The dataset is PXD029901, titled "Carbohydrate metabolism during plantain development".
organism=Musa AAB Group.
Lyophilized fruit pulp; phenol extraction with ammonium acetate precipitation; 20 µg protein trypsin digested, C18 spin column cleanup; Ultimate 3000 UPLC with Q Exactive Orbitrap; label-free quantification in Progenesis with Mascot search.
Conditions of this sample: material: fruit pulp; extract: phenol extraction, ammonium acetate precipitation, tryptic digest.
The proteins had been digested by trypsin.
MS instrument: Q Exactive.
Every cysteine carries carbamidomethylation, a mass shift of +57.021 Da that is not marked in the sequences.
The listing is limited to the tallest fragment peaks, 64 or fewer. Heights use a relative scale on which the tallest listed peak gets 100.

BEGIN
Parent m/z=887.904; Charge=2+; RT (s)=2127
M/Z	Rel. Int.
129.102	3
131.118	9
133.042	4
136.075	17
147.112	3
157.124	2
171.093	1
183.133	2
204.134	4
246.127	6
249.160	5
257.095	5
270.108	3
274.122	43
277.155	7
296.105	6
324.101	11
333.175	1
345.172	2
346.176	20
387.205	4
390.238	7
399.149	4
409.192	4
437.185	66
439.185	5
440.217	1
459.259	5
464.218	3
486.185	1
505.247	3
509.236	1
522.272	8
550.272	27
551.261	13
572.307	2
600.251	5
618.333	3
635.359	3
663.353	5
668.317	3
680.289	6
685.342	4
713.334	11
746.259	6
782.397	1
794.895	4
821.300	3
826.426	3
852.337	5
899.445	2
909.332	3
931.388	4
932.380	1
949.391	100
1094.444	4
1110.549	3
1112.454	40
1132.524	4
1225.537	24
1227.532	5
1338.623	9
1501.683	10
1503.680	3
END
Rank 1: ICYILYPGDESMEGK
Est. probability: 99%
Modified residues: only the fixed ones | Molecular formula: C78H119N17O26S2 | Calculated monoisotopic mass: 1773.7954 Da | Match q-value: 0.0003 | Observed mass: 1773.793 Da | Order not fixed by the main ion series: I1-C2, G8-D9, E10-S11
Ions assigned: 949.391 is y9, 437.185 is b3, 274.122 is b2, 1112.454 is y10, 550.272 is b4, 1225.537 is y11, 136.075 is imm(Y), 324.101 is int CY, 1501.683 is y13, 1338.623 is y12, 522.272 is a4, 277.155 is int YI, 390.238 is int YIL, 680.289 is y6, 296.105 is int CY-CO, 246.127 is a2, 249.160 is int YI-CO, 663.353 is b5, 852.337 is y8, 409.192 is a3, 399.149 is int PGDE, 931.388 is y9-H2O, 1094.444 is y10-H2O, 204.134 is y2, 133.042 is imm(C(cam)), 129.102 is y1-H2O, 635.359 is a5, 464.218 is y4, 147.112 is y1, 270.108 is int PGD, 486.185 is int PGDES, 333.175 is y3